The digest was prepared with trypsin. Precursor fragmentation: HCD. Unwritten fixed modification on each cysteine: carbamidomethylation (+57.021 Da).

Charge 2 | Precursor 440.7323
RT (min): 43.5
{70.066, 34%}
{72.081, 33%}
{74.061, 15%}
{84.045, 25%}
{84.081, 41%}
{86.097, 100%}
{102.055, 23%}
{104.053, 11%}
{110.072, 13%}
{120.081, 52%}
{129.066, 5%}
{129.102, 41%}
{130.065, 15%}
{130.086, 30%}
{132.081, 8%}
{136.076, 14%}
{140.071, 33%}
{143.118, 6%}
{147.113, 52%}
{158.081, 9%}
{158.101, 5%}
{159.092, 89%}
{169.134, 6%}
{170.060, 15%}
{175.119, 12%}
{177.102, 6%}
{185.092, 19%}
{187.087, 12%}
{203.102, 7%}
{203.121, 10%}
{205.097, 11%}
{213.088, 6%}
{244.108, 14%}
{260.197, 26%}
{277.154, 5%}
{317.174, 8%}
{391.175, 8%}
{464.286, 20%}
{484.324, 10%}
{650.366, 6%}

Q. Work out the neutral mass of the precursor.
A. That works out to 879.450 Da: (m/z − 1.00728) × 2.

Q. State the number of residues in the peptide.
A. 7 residues.

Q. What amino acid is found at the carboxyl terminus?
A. Lysine, i.e. K.

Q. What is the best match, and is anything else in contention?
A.
* ETWGFLK [95%]

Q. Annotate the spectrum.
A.
147.113 y1
260.197 y2
464.286 y4
650.366 y5
129.102 y1-H2O
130.086 y1-NH3
317.174 y5-NH3²⁺
213.088 b2-H2O
102.055 a1
203.102 a2
177.102 int. GF-CO
205.097 int. GF
244.108 int. WG
391.175 int. WGF
74.061 imm T
84.045 imm E-H2O
84.081 imm K-NH3
86.097 imm L/I
120.081 imm F
159.092 imm W

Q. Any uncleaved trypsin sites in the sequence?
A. There are none.

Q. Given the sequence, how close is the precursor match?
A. Taking 440.7318 as the calculated m/z, the error equals +1.1 ppm.